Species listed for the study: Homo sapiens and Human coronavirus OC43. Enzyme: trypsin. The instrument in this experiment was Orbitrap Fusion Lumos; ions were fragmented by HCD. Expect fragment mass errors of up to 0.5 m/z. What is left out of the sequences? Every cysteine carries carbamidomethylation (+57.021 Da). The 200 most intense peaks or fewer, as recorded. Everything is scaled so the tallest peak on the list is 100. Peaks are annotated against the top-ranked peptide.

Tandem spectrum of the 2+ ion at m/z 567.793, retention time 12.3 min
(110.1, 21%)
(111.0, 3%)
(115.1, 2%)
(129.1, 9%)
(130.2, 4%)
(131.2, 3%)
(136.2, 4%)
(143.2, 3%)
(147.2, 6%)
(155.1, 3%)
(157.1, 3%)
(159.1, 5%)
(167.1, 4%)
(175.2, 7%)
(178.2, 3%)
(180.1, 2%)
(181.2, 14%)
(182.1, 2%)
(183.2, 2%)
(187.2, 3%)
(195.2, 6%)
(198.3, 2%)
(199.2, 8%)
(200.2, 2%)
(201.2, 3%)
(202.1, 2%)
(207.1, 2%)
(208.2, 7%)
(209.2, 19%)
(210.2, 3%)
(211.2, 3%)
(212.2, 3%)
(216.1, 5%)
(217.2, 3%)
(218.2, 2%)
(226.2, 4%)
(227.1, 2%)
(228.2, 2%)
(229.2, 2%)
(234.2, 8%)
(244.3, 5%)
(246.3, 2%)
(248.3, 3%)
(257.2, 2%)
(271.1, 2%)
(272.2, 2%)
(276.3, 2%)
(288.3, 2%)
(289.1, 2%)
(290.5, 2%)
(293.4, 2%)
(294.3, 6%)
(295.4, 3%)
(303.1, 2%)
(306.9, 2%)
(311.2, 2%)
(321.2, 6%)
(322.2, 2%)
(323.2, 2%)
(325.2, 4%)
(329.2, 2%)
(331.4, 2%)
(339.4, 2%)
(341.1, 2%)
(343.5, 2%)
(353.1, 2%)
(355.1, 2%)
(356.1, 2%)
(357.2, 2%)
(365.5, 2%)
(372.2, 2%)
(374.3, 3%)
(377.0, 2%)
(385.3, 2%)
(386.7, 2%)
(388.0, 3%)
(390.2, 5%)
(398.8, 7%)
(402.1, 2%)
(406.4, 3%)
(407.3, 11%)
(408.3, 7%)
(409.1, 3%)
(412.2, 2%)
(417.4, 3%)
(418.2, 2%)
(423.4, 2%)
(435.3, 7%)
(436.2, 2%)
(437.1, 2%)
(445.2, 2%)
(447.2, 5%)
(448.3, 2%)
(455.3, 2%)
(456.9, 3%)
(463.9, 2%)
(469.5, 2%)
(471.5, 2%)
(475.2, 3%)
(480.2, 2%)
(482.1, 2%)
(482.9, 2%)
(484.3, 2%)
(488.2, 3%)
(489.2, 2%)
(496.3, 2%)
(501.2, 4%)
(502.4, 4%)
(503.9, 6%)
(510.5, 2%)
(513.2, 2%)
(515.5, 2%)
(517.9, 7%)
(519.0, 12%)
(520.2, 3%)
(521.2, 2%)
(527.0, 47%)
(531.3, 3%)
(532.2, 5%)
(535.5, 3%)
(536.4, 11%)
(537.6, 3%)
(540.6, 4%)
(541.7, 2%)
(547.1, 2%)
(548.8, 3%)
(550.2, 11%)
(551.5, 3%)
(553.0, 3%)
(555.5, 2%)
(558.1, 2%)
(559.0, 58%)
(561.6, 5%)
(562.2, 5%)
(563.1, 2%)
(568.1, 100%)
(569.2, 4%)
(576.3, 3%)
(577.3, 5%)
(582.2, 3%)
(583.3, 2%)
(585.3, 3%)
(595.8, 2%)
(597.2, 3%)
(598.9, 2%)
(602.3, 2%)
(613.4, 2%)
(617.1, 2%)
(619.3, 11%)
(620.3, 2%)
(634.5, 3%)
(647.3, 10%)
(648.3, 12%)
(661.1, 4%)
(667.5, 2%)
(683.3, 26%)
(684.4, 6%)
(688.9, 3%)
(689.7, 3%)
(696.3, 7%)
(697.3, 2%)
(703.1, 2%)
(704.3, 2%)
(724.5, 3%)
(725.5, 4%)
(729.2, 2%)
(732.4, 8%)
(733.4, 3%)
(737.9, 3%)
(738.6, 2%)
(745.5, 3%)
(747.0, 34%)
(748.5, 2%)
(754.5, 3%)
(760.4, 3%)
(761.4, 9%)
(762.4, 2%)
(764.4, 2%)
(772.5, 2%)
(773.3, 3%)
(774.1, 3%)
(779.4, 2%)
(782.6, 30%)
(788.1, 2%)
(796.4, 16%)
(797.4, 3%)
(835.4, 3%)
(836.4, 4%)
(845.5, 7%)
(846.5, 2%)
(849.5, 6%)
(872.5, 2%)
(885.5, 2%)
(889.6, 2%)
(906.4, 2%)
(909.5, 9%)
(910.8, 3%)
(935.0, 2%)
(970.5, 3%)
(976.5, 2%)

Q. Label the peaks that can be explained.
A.
147.2 y1
234.2 y2
408.3 y4
536.4 y5
683.3 y6
796.4 y7
398.8 y7²⁺
909.5 y8
503.9 y9²⁺
226.2 b2
129.1 y1-H2O
216.1 y2-H2O
208.2 b2-H2O
209.2 b2-NH3
435.3 b4-NH3
311.2 a3
559.0 precursor-H2O²⁺
436.2 b4-NH3 iso1
684.4 y6 iso1

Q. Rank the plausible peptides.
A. QPIIM[Oxidation]QSSSK, probability 99%

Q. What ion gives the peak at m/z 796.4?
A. m/z 796.4 = y7; the last 7 residues (IMQSSSK), charge 1+.